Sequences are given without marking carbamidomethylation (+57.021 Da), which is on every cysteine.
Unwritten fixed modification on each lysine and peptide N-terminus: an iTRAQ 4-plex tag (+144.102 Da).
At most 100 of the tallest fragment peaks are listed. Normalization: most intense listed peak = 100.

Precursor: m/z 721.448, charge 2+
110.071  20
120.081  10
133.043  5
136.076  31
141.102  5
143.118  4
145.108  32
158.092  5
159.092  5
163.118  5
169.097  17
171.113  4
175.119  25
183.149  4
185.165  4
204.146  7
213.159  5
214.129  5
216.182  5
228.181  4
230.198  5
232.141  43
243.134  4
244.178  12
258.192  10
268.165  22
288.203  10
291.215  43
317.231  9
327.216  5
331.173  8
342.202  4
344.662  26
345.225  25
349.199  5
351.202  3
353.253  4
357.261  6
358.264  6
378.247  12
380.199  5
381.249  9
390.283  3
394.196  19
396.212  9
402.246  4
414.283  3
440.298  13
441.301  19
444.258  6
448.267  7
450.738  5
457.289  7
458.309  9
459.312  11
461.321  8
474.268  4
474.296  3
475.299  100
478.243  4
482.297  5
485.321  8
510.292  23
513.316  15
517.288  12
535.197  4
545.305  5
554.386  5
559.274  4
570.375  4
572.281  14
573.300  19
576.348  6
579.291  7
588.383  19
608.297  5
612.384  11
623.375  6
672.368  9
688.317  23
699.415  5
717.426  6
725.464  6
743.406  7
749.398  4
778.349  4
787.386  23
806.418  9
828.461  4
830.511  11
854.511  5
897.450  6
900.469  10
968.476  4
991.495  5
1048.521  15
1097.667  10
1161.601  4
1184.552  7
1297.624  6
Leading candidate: SIPAVLEIPSK
Probability: 99%
Next best: none
Monoisotopic mass: 1440.8796 Da
From protein: V-type proton ATPase subunit F (Atp6v1f, Q9D1K2)
Location: 84-94
Order not fixed by the main ion series: P3-A4
Annotated peaks: 291.215 y1; 378.247 y2; 475.299 y3; 588.383 y4; 717.426 y5; 830.511 y6; 1097.667 y9; 232.141 b1; 345.225 b2; 513.316 b4; 612.384 b5; 725.464 b6; 854.511 b7; 457.289 y3-H2O; 570.375 y4-H2O; 699.415 y5-H2O; 327.216 b2-H2O; 204.146 a1; 317.231 a2; 414.283 a3; 485.321 a4; 268.165 internal-PAV; 342.202 internal-VLE; 381.249 internal-IPAV; 510.292 internal-PAVLE; 623.375 internal-PAVLEI; 145.108 cleaved tag

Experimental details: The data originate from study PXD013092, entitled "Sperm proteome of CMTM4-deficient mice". Sample origin: Mus musculus. Sample details: material: sperm; itraq mix: Cmtm4 knockout and wild type. The digesting enzyme was trypsin. Tandem mass spectra were obtained on Q Exactive.